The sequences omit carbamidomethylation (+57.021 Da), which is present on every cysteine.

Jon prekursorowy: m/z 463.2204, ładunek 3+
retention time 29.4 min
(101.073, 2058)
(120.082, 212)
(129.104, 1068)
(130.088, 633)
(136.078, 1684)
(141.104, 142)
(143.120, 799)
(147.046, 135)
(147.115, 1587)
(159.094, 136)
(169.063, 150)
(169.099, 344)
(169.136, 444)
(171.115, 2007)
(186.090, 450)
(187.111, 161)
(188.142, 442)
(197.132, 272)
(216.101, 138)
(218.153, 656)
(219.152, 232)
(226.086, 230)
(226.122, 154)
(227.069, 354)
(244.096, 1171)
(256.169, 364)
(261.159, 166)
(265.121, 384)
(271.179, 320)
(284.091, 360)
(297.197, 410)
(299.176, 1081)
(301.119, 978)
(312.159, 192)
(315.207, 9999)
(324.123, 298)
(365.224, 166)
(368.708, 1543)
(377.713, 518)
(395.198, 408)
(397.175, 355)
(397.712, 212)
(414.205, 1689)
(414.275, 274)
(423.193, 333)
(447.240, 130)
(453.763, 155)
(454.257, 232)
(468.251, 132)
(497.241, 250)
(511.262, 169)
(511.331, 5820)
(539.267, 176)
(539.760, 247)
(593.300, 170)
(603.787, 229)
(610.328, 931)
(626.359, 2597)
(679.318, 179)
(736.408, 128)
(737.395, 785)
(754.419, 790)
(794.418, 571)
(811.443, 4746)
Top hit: YEQNKDYWNK
Match probability: 85%
Also possible: other, probability 15%
Calculated monoisotopic mass: 1386.6204 Da | Mass error: +13.6 ppm | Share of listed intensity explained: 10% | Cleavages seen: 3 of 9 | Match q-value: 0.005 | Precursor neutral mass: 1386.639 Da
Marked peaks:
y1: 147.115
y2: 261.159
y3: 447.240
y1-NH3: 130.088
y8-H2O²⁺: 539.267
y8-NH3²⁺: 539.760
y9-H2O²⁺: 603.787
a2: 265.121
immonium Y: 136.078
immonium W: 159.094

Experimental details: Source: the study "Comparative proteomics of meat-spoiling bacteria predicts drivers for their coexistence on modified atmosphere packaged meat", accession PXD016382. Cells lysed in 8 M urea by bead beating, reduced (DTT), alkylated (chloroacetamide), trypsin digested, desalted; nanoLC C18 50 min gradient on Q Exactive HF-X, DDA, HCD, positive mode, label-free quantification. Sample details: material: bacterial cells; medium: meat simulation medium; time: exponential growth phase. The protein sample was treated with trypsin for digestion. Spectra were recorded on Q Exactive HF-X using HCD fragmentation.